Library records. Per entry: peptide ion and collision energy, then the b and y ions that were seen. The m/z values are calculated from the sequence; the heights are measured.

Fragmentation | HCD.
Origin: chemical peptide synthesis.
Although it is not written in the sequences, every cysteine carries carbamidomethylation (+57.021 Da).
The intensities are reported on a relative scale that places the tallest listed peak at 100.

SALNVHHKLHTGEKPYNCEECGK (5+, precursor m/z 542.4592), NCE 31
147.113  15 "y1"
159.076  100 "b2"
204.134  20 "y2"
272.160  6 "b3"
364.165  32 "y3"
391.644  9 "y6^2+"
448.665  6 "y7^2+"
493.208  25 "y4"
569.317  8 "b10^2+"
570.240  30 "y14^3+"
578.724  14 "y9^2+"
622.250  20 "y5"
650.633  11 "y16^3+"
696.319  50 "y17^3+"
735.803  21 "y12^2+"
742.006  62 "y18^3+"
775.028  22 "y19^3+"
782.281  29 "y6"
786.327  55 "y13^2+"
813.043  32 "y20^3+"
854.856  24 "y14^2+"
896.324  17 "y7"
911.398  7 "y15^2+"
1156.440  19 "y9"

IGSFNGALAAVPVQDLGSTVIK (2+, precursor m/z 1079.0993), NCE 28
147.113  1 "y1"
171.113  1 "b2"
258.145  1 "b3"
260.197  2 "y2"
359.265  1 "y3"
460.313  2 "y4"
519.256  3 "b5"
547.345  2 "y5"
576.278  1 "b6"
604.366  6 "y6"
647.315  7 "b7"
717.451  6 "y7"
760.399  6 "b8"
831.436  7 "b9"
902.473  11 "b10"
960.536  3 "y9"
1001.541  14 "b11"
1059.604  1 "y10"
1156.657  100 "y11"
1255.726  24 "y12"
1326.763  25 "y13"
1397.800  26 "y14"
1510.884  13 "y15"
1581.921  2 "y16"
1638.943  3 "y17"
1752.985  1 "y18"

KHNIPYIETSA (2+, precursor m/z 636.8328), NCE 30
177.087  88 "y2"
266.161  25 "b2"
278.135  36 "y3"
295.674  2 "b5^2+"
377.206  19 "b6^2+"
380.204  12 "b3"
407.177  10 "y4"
433.748  23 "b7^2+"
493.288  100 "b4"
498.269  39 "b8^2+"
520.261  4 "y5"
548.793  26 "b9^2+"
590.341  4 "b5"
592.309  8 "b10^2+"
753.404  44 "b6"
780.377  28 "y7"
866.488  46 "b7"
893.461  2 "y8"
995.531  45 "b8"
1096.579  16 "b9"

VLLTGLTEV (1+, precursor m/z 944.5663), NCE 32
213.160  86 "b2"
247.129  11 "y2"
326.244  34 "b3"
348.177  33 "y3"
427.292  26 "b4"
461.261  6 "y4"
484.313  100 "b5"
518.282  5 "y5"
597.397  27 "b6"
619.330  16 "y6"
698.445  13 "b7"
732.414  8 "y7"
827.487  9 "b8"
845.498  2 "y8"

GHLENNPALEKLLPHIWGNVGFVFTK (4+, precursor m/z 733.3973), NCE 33
147.113  14 "y1"
195.088  100 "b2"
248.160  24 "y2"
276.132  1 "b5^2+"
308.172  28 "b3"
333.154  12 "b6^2+"
381.680  16 "b7^2+"
395.229  24 "y3"
399.231  1 "y7^2+"
417.199  11 "b8^2+"
437.214  9 "b4"
473.741  3 "b9^2+"
477.265  1 "b13^3+"
494.297  10 "y4"
509.616  1 "b14^3+"
538.262  1 "b10^2+"
551.257  8 "b5"
555.302  23 "b15^3+"
577.803  2 "y10^2+"
592.997  4 "b16^3+"
602.309  2 "b11^2+"
619.358  1 "y16^3+"
634.345  1 "y11^2+"
641.366  5 "y5"
655.023  1 "b17^3+"
658.852  10 "b12^2+"
665.300  51 "b6"
674.030  3 "b18^3+"
698.387  19 "y6"
700.066  1 "y18^3+"
702.875  4 "y12^2+"
712.045  5 "b19^3+"
715.394  16 "b13^2+"
745.067  2 "b20^3+"
751.401  14 "y13^2+"
756.096  4 "y20^3+"
763.920  10 "b14^2+"
764.075  5 "b21^3+"
794.111  1 "y21^3+"
797.456  5 "y7"
807.943  4 "y14^2+"
832.125  1 "y22^3+"
832.449  14 "b15^2+"
833.390  13 "b8"
864.485  5 "y15^2+"
888.991  3 "b16^2+"
911.499  6 "y8"
912.834  4 "y24^3+"
928.533  5 "y16^2+"
946.474  5 "b9"
968.520  23 "y9"
993.054  5 "y17^2+"
1010.542  2 "b18^2+"
1049.596  6 "y18^2+"
1067.563  1 "b19^2+"
1075.517  5 "b10"
1085.115  1 "y19^2+"
1133.641  4 "y20^2+"
1145.608  2 "b21^2+"
1154.599  33 "y10"
1219.142  1 "b22^2+"
1267.683  7 "y11"
1268.677  6 "b23^2+"
1404.742  1 "y12"
1429.780  2 "b13"
1501.795  7 "y13"

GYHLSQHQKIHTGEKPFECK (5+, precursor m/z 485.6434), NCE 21
147.113  27 "y1"
221.092  40 "b2"
307.143  53 "y2"
340.657  73 "y5^2+"
358.151  89 "b3"
365.843  41 "y9^3+"
412.196  63 "b7^2+"
443.899  61 "b11^3+"
471.235  100 "b4"
476.225  59 "b8^2+"
477.581  38 "b12^3+"
491.922  52 "y12^3+"
497.737  40 "y8^2+"
534.608  45 "y13^3+"
548.261  81 "y9^2+"
580.295  63 "y14^3+"
582.301  44 "b15^3+"
665.344  43 "b11^2+"

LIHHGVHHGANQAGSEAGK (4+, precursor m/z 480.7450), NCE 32
147.113  12 "y1"
204.134  26 "y2"
227.175  7 "b2"
246.127  6 "y5^2+"
251.150  5 "b4^2+"
275.171  42 "y3"
330.179  6 "b9^3+"
364.234  24 "b3"
391.872  23 "b11^3+"
404.214  17 "y4"
466.254  6 "b8^2+"
491.246  21 "y5"
494.765  5 "b9^2+"
548.267  100 "y6"
549.270  29 "b16^3+"
587.305  51 "b11^2+"
619.305  40 "y7"
651.334  16 "b12^2+"
794.442  5 "b7"

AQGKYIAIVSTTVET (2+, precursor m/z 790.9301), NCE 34
120.066  15 "y1"
200.103  32 "b2"
249.108  15 "y2"
257.124  7 "b3"
366.706  9 "b7^2+"
385.219  12 "b4"
423.248  31 "b8^2+"
449.224  2 "y4"
472.782  27 "b9^2+"
516.298  15 "b10^2+"
548.283  21 "b5"
661.367  33 "b6"
732.404  66 "b7"
736.372  1 "y7"
845.488  100 "b8"
944.556  39 "b9"
1031.588  10 "b10"
1132.636  2 "b11"
1233.684  1 "b12"

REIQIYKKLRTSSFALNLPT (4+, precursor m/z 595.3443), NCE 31
120.066  7 "y1"
217.118  93 "y2"
330.202  3 "y3"
527.294  2 "b4"
530.319  1 "b8^2+"
584.337  8 "b14^3+"
608.016  37 "b15^3+"
640.378  4 "b5"
645.711  37 "b16^3+"
683.725  100 "b17^3+"
721.420  31 "b18^3+"
803.441  3 "b6"
876.002  5 "b14^2+"
911.520  21 "b15^2+"
931.536  1 "b7"
968.062  18 "b16^2+"
1025.084  40 "b17^2+"

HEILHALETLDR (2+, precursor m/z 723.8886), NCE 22
175.119  51 "y1"
267.109  100 "b2"
290.146  7 "y2"
380.193  62 "b3"
477.754  6 "y8^2+"
493.277  69 "b4"
590.838  21 "y10^2+"
630.336  61 "b5"
633.320  11 "y5"
655.359  65 "y11^2+"
701.373  29 "b6"
746.404  32 "y6"
814.457  12 "b7"
817.441  51 "y7"
943.500  21 "b8"
954.500  88 "y8"
1067.584  61 "y9"
1180.668  85 "y10"
1272.658  31 "b11"
1309.711  10 "y11"

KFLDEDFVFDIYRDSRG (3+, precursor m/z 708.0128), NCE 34
276.171  14 "b2"
295.654  1 "y5^2+"
319.172  100 "y3"
377.186  1 "y6^2+"
389.255  7 "b3"
433.728  46 "y7^2+"
491.241  3 "y8^2+"
504.282  4 "b4"
564.775  5 "y9^2+"
590.300  1 "y5"
614.309  5 "y10^2+"
633.324  2 "b5"
687.844  45 "y11^2+"
745.357  17 "y12^2+"
748.351  3 "b6"
809.878  34 "y13^2+"
866.448  8 "y7"
867.392  39 "y14^2+"
895.420  3 "b7"
902.433  4 "b14^2+"
923.934  64 "y15^2+"
994.488  1 "b8"
997.468  48 "y16^2+"
1128.543  1 "y9"
1256.583  1 "b10"

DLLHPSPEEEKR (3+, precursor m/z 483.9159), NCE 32
152.111  2 "y2^2+"
175.119  31 "y1"
216.632  7 "y3^2+"
229.118  49 "b2"
240.134  2 "b4^2+"
281.153  5 "y4^2+"
303.214  35 "y2"
332.177  5 "b6^2+"
342.202  4 "b3"
345.674  1 "y5^2+"
380.703  1 "b7^2+"
394.201  96 "y6^2+"
432.257  26 "y3"
437.717  28 "y7^2+"
479.261  37 "b4"
486.243  96 "y8^2+"
554.773  48 "y9^2+"
561.299  58 "y4"
576.314  2 "b5"
611.315  10 "y10^2+"
663.346  30 "b6"
690.342  26 "y5"
787.394  78 "y6"
874.427  34 "y7"
889.441  9 "b8"
971.479  100 "y8"
1018.484  2 "b9"

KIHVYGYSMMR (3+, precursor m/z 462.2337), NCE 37
175.119  97 "y1"
306.159  36 "y2"
379.245  31 "b3"
437.200  30 "y3"
478.314  12 "b4"
524.232  100 "y4"
687.295  17 "y5"
744.317  73 "y6"
907.380  24 "y7"
1006.448  5 "y8"

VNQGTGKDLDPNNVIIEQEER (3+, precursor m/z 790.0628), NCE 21
175.119  4 "y1"
214.119  12 "b2"
304.162  5 "y2"
342.177  11 "b3"
343.185  2 "b7^2+"
399.199  2 "b4"
402.198  3 "y6^2+"
433.204  5 "y3"
458.740  10 "y7^2+"
500.246  2 "b5"
514.754  4 "b10^2+"
561.263  13 "y4"
620.302  15 "b12^2+"
670.844  39 "y11^2+"
677.323  58 "b13^2+"
690.305  34 "y5"
726.857  100 "b14^2+"
783.400  35 "b15^2+"
803.389  70 "y6"
839.942  9 "b16^2+"
904.463  3 "b17^2+"
913.474  6 "b9"
916.473  99 "y7"
934.971  4 "y16^2+"
985.495  3 "y17^2+"
1014.006  12 "y18^2+"
1015.542  12 "y8"
1028.501  28 "b10"
1129.585  6 "y9"
1239.596  4 "b12"
1353.639  2 "b13"
1452.708  4 "b14"